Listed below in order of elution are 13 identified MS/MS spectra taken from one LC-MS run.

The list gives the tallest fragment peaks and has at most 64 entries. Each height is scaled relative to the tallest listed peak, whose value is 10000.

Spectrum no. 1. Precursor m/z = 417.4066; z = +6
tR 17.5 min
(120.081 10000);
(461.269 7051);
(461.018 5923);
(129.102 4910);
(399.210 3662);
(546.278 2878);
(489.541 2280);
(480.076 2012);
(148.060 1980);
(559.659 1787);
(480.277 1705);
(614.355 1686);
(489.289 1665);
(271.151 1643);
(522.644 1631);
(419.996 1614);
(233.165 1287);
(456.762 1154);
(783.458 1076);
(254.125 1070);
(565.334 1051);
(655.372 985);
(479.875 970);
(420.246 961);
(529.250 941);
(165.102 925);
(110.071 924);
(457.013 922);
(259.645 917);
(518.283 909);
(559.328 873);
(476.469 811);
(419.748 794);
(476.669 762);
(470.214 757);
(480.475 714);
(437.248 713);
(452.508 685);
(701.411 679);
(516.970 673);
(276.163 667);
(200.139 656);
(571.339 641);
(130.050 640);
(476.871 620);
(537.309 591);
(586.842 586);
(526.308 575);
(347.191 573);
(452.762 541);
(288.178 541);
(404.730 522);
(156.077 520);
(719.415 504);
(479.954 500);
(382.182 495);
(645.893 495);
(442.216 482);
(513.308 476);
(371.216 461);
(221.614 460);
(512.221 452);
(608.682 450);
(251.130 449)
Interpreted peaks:
y1 +E 148.06
y3 +AK 347.19
y10^2+ 537.31
y11^2+ +V 586.84
y12^2+ +H 655.37
y12^3+ 437.25
y13^2+ +K 719.42
y13^3+ 479.95
y14^2+ +K 783.46
y14^3+ 522.64
y15^3+ +Q 565.33
y16^3+ +F 614.36
b2 +NR 271.15
b3 +Q 399.21
b4 +F 546.28
y1-H2O 130.05
b2-NH3 254.13
b3-NH3 382.18
b4-NH3 529.25
a3 371.22
a4 518.28
imm(H) 110.07
imm(F) 120.08
Candidate: NRQFLFQKKHVGRSKAQVAKE (confidence 99%)

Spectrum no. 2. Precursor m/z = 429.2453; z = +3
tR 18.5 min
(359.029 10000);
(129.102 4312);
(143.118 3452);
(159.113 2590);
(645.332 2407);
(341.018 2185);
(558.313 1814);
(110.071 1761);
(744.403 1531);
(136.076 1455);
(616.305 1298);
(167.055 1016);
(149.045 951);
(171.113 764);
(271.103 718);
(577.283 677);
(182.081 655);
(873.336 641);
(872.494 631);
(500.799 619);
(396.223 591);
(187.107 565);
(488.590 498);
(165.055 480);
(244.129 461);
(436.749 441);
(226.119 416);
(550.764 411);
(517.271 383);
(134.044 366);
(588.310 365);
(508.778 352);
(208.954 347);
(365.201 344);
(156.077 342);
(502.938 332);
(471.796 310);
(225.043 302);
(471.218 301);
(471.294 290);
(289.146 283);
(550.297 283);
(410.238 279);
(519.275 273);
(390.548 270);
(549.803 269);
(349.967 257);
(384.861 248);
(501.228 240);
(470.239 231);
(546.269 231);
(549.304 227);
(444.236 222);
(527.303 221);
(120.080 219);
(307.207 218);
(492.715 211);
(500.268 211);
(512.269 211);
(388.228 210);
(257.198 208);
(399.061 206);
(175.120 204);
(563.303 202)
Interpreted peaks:
y3 +RNV 388.23
y4 +E 517.27
y5 +A 588.31
y6 +G 645.33
y7 +V 744.40
y8 +K 872.49
y8^2+ 436.75
y9^2+ +K 500.80
y10^2+ +D 558.31
y11^3+ +L 410.24
b2 +GL 171.11
y10-H2O^2+ 549.30
y10-NH3^2+ 549.80
b4-H2O 396.22
a2 143.12
internal DKKV 471.29
Candidate: GLDKKVGAERNV (confidence 99%)

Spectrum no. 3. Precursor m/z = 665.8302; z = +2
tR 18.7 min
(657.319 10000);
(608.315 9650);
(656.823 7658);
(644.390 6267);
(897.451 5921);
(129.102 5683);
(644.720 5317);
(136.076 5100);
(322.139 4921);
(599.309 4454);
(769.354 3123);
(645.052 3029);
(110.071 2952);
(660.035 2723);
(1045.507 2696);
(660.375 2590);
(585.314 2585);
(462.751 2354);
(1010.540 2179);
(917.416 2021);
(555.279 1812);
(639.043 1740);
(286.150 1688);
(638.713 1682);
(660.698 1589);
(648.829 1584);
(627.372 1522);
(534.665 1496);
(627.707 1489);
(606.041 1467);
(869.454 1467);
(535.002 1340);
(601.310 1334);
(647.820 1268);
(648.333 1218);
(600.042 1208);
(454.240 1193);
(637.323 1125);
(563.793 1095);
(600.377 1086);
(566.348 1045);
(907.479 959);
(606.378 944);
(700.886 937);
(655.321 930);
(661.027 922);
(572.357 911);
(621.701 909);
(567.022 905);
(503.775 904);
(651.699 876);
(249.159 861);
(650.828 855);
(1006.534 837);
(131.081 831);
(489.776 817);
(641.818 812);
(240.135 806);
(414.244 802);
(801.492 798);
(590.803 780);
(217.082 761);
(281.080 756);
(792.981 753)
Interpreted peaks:
y9 917.42
y10 +K 1045.51
y11^2+ +R 601.31
b2 +[+42.0106]-SR 286.15
b3 +K 414.24
b8^2+ 462.75
b10^2+ +VC 563.79
b11^2+ +A 599.31
b4-NH3 454.24
b8-NH3 907.48
b9-NH3 1006.53
b9-NH3^2+ 503.78
b10-NH3^2+ 555.28
b11-NH3^2+ 590.80
precursor-H2O^2+ 656.82
precursor-NH3^2+ 657.32
Candidate: [+42.0106]-SRKGPRAEVCAD (confidence 99%)

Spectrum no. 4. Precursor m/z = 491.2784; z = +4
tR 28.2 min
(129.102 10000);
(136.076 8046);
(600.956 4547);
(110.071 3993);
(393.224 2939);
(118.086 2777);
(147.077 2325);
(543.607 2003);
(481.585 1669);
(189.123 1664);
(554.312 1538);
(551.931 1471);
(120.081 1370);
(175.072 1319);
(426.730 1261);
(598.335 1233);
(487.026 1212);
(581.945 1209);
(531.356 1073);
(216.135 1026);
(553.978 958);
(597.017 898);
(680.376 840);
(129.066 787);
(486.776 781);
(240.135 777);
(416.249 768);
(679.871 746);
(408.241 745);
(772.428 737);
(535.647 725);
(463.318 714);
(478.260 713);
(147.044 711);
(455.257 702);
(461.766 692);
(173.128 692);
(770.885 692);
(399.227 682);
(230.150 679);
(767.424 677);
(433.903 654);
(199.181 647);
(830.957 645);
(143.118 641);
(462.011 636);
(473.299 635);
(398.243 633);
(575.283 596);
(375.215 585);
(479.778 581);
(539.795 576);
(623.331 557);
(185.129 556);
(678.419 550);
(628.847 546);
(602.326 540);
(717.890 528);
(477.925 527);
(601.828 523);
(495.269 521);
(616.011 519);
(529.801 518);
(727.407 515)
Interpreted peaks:
y1 +V 118.09
y2 +A 189.12
y5 +TKL 531.36
y6 +F 678.42
y7^2+ +H 408.24
y9^2+ +KD 529.80
y10^2+ +H 598.34
y10^3+ 399.23
y14^3+ 553.98
b2 +SS 175.07
b4 +KL 416.25
b12^3+ 477.93
b14^2+ +TK 830.96
b14^3+ 554.31
b4-H2O 398.24
b7-H2O^2+ 375.22
a2 147.08
precursor-H2O^4+ 486.78
precursor-NH3^4+ 487.03
imm(H) 110.07
imm(F) 120.08
b12^3+ isotope 478.26
Candidate: SSKLLTHHKDHFTKLAV (confidence 99%)

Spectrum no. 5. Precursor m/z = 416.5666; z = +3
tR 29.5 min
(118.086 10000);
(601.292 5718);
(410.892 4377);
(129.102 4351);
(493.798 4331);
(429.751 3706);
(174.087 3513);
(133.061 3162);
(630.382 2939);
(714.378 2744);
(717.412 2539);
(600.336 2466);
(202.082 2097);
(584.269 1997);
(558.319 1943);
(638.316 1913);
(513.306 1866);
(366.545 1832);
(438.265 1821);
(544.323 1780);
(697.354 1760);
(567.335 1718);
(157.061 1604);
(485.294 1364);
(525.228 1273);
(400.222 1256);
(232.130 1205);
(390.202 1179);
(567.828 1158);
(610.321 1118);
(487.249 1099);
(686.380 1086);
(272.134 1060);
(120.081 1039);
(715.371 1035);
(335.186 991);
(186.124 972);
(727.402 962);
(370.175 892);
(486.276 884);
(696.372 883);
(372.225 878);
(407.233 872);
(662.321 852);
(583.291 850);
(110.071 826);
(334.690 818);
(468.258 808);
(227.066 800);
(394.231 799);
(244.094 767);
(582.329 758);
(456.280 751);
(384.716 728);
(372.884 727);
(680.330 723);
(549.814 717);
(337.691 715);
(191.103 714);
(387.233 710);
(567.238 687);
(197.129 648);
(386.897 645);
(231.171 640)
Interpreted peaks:
y1 +N 133.06
y3 +KE 390.20
b2 +RD 272.13
b5^2+ +VFR 337.69
b6^2+ +L 394.23
b7^2+ +A 429.75
b8^2+ +K 493.80
b9^2+ +E 558.32
y2-H2O 244.09
b9-NH3^2+ 549.81
precursor-NH3^3+ 410.89
imm(F) 120.08
Candidate: RDVFRLAKEN (confidence 99%)
Another precursor seems to contribute: NSGKVDIV, 2+, precursor 416.23. Ions: y1 118.09, b2 202.08, y2 231.17, b6 601.29, y6 630.38, b7 714.38, y7 717.41

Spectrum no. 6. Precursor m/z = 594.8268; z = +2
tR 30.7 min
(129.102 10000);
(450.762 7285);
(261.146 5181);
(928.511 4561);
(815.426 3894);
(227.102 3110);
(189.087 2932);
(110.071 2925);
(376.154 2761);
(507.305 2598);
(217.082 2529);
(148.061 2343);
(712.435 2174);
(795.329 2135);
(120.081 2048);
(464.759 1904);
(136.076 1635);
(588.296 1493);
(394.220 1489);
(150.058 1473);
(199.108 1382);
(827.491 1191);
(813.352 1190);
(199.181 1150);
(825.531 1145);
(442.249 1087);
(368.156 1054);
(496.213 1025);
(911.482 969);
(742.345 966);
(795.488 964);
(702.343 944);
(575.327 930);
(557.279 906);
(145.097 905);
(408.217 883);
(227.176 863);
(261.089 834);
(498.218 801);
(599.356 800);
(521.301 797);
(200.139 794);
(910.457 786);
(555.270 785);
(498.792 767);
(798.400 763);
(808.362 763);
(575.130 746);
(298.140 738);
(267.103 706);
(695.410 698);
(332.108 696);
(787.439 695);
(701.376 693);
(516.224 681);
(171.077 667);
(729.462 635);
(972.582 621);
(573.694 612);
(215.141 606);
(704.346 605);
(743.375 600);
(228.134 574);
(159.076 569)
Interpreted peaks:
y1 +E 148.06
y2 +L 261.15
y8 972.58
b2 +SE 217.08
b3 +D 332.11
b5 +KK 588.30
b6 +N 702.34
b7 +I 815.43
b7^2+ 408.22
b8 +I 928.51
b8^2+ 464.76
b9^2+ +L 521.30
b7-NH3 798.40
b8-NH3 911.48
a2 189.09
Candidate: SEDKKNIILE (confidence 99%)

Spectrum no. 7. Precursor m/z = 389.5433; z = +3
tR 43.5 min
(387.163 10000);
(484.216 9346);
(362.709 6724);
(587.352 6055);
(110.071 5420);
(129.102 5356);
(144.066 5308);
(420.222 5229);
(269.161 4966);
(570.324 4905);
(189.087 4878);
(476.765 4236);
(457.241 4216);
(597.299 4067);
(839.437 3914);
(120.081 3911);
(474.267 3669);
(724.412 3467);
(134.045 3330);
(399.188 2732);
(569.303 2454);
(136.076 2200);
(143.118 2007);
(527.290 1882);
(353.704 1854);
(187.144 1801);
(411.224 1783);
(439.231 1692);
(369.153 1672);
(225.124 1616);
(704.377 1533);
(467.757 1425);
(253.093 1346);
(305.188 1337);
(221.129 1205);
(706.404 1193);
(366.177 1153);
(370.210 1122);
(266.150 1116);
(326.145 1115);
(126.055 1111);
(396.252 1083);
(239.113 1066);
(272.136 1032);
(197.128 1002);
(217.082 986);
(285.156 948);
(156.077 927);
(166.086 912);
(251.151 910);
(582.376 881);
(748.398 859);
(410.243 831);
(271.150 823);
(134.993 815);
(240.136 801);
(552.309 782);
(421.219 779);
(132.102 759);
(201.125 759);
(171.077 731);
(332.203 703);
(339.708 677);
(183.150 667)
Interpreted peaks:
y1 +L 132.10
y2 +H 269.16
y3 +T 370.21
y4 +S 457.24
y5 +I 570.32
b2 +RD 272.14
b3 +D 387.16
b4 +P 484.22
b5 +I 597.30
y2-H2O 251.15
y4-H2O 439.23
y5-H2O 552.31
b3-H2O 369.15
a5 569.30
internal STH 326.15
imm(H) 110.07
Candidate: RDDPIISTHL (confidence 99%)
Another precursor seems to contribute: DTLDHIRALD, 3+, precursor 390.20. Ions: y1 134.05, b2 217.08, y4 474.27, y5 587.35, y6 724.41, y7 839.44

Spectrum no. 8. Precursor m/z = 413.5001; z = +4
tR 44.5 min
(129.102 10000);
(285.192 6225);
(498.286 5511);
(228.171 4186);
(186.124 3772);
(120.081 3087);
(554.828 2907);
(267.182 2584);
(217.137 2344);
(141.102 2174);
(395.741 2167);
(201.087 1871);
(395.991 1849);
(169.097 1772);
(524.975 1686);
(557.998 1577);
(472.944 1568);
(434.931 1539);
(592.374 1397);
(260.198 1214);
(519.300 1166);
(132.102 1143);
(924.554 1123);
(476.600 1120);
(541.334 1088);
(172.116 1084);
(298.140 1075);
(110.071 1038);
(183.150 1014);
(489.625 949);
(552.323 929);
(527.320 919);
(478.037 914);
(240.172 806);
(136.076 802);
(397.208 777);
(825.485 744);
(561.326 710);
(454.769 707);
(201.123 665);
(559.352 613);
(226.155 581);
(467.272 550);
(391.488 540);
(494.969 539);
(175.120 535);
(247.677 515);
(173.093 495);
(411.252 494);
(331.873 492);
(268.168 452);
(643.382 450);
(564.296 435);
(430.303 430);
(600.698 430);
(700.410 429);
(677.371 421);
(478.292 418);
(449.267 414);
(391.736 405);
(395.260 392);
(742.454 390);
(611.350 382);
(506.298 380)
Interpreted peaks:
y1 +L 132.10
y2 +K 260.20
y4 +AV 430.30
y5 +E 559.35
y11^2+ 592.37
y14^3+ +AEV 494.97
y15^3+ +P 527.32
y15^4+ 395.74
b2 +AP 169.10
b9^2+ 454.77
b12^2+ +ALE 611.35
y5-H2O 541.33
a2 141.10
y15^4+ isotope 395.99
Candidate: APAEVPKSKALEAVKL (confidence 90%)

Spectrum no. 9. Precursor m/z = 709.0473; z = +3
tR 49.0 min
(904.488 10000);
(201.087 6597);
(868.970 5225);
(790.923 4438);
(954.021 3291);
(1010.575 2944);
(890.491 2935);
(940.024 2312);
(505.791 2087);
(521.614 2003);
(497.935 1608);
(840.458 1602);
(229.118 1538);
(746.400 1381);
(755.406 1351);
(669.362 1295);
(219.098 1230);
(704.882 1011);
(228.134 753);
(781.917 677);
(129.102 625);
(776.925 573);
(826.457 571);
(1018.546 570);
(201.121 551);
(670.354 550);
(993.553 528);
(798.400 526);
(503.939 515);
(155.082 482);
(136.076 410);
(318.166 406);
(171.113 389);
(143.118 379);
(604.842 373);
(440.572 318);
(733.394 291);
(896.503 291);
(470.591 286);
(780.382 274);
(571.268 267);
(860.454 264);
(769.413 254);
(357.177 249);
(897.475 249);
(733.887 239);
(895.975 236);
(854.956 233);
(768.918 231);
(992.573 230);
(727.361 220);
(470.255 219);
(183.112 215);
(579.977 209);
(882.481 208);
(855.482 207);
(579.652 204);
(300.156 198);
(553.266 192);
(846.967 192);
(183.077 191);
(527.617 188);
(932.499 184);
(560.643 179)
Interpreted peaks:
y2 +EA 219.10
y3 +V 318.17
b9 1010.58
b9^2+ 505.79
b11^2+ +PT 604.84
b12^2+ +E 669.36
b13^2+ +A 704.88
b14^2+ +T 755.41
b15^2+ +A 790.92
b16^2+ +V 840.46
b17^2+ +G 868.97
b18^2+ +A 904.49
b19^2+ +V 954.02
b20^2+ +E 1018.55
y2-H2O 201.09
y3-H2O 300.16
b9-H2O 992.57
b9-NH3 993.55
b14-H2O^2+ 746.40
b15-H2O^2+ 781.92
b17-NH3^2+ 860.45
b18-NH3^2+ 895.98
internal AV-CO 143.12
internal AV 171.11
internal AVG 228.13
internal VE 229.12
internal GAVE 357.18
Candidate: RRLAPITSDPTEATAVGAVEA (confidence 99%)

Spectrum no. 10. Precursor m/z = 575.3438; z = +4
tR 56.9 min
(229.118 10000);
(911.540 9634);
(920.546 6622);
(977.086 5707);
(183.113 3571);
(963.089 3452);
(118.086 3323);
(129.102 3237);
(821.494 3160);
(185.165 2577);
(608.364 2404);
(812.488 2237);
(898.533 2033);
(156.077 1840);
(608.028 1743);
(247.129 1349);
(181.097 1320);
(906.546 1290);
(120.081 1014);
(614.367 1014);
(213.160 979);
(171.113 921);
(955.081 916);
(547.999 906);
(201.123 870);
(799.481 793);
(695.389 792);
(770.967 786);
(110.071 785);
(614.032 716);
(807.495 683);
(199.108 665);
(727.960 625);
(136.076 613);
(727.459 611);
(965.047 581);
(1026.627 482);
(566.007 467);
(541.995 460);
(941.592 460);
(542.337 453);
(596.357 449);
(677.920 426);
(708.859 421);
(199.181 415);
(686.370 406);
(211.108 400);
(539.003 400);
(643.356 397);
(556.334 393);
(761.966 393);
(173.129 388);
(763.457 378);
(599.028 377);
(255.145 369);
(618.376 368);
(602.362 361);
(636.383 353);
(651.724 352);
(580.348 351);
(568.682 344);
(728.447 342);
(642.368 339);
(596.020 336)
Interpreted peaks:
y1 +V 118.09
y2 +E 247.13
b11^2+ 677.92
b12^2+ +V 727.46
b13^2+ +S 770.97
b14^2+ +T 821.49
b14^3+ 548.00
b15^3+ +P 580.35
b16^2+ +T 920.55
b16^3+ 614.03
b17^2+ +L 977.09
b17^3+ 651.72
b18^2+ +V 1026.63
y2-H2O 229.12
b6-H2O 728.45
b13-H2O^2+ 761.97
b14-H2O^2+ 812.49
b16-H2O^2+ 911.54
a2 199.18
internal TP-CO 171.11
internal TP-H2O 181.10
internal IV-CO 185.17
internal TP 199.11
internal IV 213.16
imm(Y) 136.08
b16^3+ isotope 614.37
b12^2+ isotope 727.96
Candidate: LIVRYTRKVPQVSTPTLVEV (confidence 90%)

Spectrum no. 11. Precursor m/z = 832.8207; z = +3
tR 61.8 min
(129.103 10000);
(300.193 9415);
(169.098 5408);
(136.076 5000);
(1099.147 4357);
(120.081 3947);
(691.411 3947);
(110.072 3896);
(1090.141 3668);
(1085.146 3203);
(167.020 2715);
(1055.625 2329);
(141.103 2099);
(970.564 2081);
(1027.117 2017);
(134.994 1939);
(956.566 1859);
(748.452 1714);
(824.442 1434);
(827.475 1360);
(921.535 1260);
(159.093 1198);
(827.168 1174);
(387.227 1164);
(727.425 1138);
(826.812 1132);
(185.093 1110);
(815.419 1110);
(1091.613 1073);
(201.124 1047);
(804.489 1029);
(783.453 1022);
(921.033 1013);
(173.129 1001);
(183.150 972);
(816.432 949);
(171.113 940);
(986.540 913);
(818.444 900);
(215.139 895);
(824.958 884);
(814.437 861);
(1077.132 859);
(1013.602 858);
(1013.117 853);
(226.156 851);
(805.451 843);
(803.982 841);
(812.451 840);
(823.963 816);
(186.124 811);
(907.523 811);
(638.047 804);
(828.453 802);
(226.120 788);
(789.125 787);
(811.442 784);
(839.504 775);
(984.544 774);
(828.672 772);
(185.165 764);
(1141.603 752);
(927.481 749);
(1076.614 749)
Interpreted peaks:
y3 +PAL 300.19
y4 +S 387.23
b13^2+ 691.41
b15^2+ +PK 803.98
b16^2+ +A 839.50
b17^2+ +Y 921.03
b18^2+ +V 970.56
b19^2+ +L 1027.12
b20^2+ +G 1055.63
b21^2+ +S 1099.15
b6-H2O 727.43
b21-H2O^2+ 1090.14
precursor-H2O^3+ 826.81
internal GAP 226.12
imm(Y) 136.08
b15^2+ isotope 804.49
b17^2+ isotope 921.54
Candidate: ALYLRQRLAGAPAPKAYVLGSPAL (confidence 90%)

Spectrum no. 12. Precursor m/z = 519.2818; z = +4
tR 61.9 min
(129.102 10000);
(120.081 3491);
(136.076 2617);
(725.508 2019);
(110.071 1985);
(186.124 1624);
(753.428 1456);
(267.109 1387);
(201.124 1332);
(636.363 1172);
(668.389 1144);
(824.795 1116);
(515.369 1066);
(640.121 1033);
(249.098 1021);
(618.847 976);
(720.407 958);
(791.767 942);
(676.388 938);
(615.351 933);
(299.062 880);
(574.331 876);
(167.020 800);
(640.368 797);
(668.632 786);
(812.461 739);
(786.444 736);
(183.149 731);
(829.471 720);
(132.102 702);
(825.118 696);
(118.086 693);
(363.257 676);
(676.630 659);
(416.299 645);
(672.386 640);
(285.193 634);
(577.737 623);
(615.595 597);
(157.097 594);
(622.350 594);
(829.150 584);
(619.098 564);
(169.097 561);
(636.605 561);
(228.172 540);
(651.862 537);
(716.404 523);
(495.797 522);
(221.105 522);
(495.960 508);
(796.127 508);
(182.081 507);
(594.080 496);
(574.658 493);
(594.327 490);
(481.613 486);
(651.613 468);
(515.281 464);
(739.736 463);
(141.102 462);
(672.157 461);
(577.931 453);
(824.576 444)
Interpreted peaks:
y1 +L 132.10
y3 +KR 416.30
y4 +V 515.37
y6 +PL 725.51
y6^2+ 363.26
y7 +V 824.58
y14^2+ 812.46
y15^3+ +P 574.33
b2 +EH 267.11
b2-H2O 249.10
imm(H) 110.07
imm(F) 120.08
Candidate: EHSPSDLEAHFVPLVKRL (confidence 90%)

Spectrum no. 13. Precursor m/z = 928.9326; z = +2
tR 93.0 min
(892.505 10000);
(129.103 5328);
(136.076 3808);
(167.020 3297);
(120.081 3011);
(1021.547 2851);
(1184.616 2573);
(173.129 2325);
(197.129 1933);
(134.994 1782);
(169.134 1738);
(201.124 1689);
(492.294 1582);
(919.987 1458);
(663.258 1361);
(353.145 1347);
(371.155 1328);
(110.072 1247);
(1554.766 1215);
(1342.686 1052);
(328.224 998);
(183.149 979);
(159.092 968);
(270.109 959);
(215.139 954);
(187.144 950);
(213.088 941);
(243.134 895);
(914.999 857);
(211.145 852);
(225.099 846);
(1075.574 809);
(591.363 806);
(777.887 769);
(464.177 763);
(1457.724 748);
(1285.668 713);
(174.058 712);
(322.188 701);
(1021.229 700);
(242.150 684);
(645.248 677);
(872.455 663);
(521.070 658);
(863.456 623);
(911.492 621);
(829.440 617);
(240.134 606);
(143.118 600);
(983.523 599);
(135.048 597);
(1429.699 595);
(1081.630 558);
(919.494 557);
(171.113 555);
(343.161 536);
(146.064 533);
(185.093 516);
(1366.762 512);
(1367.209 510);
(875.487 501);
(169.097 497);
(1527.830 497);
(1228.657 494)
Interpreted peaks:
y2 +RF 322.19
y4 +GI 492.29
y5 +V 591.36
y8 +PGF 892.51
y9 +E 1021.55
y10 +Y 1184.62
y11 +T 1285.67
y12 +G 1342.69
y13 +D 1457.72
y14 +P 1554.77
y14^2+ 777.89
b1 +[+42.0106]-M 174.06
y8-NH3 875.49
a1 146.06
internal PDG 270.11
internal PDGT 371.16
imm(F) 120.08
imm(Y) 136.08
Candidate: [+42.0106]-MEPDGTYEPGFVGIRF (confidence 99%)

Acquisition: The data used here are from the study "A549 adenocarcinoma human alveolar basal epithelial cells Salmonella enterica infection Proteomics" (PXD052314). The study covers Escherichia coli and Homo sapiens. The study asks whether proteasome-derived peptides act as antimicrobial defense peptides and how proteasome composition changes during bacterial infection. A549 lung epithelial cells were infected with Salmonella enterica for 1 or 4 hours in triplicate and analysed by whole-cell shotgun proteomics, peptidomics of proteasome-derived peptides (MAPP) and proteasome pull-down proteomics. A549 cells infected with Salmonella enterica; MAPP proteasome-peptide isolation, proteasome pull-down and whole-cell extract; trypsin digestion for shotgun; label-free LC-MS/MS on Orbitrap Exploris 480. Recorded for this sample: strain: A549; material: cells. The samples were not digested with a protease. The measurements used Orbitrap Exploris 480 as the mass spectrometer and HCD for fragmentation.